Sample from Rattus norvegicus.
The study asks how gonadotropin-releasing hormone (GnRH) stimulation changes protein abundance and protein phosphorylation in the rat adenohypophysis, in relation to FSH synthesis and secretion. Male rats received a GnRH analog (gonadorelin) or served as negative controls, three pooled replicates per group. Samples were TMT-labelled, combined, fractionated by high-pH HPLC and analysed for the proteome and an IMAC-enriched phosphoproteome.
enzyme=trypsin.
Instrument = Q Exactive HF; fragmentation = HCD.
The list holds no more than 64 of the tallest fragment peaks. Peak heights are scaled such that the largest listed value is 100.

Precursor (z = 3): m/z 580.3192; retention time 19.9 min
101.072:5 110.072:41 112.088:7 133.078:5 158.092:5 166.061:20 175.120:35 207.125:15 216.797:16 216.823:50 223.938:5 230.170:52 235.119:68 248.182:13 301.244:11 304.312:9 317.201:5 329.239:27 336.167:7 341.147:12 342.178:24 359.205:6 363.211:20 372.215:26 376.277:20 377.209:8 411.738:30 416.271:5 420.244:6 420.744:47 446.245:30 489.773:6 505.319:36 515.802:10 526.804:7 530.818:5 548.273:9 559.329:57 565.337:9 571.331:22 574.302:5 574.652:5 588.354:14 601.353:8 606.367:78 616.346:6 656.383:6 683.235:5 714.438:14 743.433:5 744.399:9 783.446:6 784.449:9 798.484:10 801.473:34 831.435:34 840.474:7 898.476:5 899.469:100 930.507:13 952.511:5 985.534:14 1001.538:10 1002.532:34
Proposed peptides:
* [+229.1629]-SELPQDPHTEK[+229.1629], 0.99
Mods: a TMT 6/10/11-plex tag on the N-terminus and a TMT 6/10/11-plex tag on K11
Calculated monoisotopic mass: 1737.9303 Da
Matched intensity: 56%
Bond coverage: 10 of 10
Residues whose order the peaks leave open: none
Peak assignments:
376.277,y1
505.319,y2
606.367,y3
743.433,y4
372.215,y4^2+
840.474,y5
420.744,y5^2+
317.201,b1
446.245,b2
559.329,b3
656.383,b4
784.449,b5
899.469,b6
588.354,y3-H2O
363.211,y4-H2O^2+
411.738,y5-H2O^2+
207.125,int(PH-CO)
235.119,int(PH)
336.167,int(PHT)
341.147,int(PQD)
101.072,imm. Q
110.072,imm. H
230.170,cleaved tag
Apparently also in the isolation window: [+229.1629]-VSGAGLSPSR (2+), giving y1 175.120, y3 359.205, b2 416.271, b5 601.353, y6 616.346, b6 714.438, y8 744.399, b7 801.473, y9 831.435